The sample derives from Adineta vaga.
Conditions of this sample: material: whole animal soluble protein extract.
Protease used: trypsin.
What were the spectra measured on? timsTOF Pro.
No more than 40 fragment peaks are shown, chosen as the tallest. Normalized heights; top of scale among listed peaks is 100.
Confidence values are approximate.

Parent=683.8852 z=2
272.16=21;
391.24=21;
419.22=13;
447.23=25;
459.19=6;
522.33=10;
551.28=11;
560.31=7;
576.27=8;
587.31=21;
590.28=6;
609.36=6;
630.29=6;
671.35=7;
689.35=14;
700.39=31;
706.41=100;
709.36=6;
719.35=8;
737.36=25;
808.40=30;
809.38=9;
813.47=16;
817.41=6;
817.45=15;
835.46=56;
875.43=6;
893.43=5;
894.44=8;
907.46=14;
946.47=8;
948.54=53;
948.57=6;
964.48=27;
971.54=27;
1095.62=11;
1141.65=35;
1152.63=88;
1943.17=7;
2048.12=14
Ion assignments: [(522.33, "y(4)"), (609.36, "y(5)"), (706.41, "y(6)"), (835.46, "y(7)"), (948.54, "y(8)"), (1095.62, "y(9)"), (1152.63, "y(10)"), (272.16, "b(3)"), (419.22, "b(4)"), (817.45, "y(7)-H2O"), (391.24, "a(4)"), (560.31, "PSYVI internal")]
Sequence: TIGFLEPSYVIK
Reliability: 0.99
Runners-up: none close
Mods: none; Error: +1.1 ppm; Cleavages seen: 7 of 11; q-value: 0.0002; Precursor neutral mass: 1365.756 Da; Stretches of unproven order: T1-I2, Y9-K12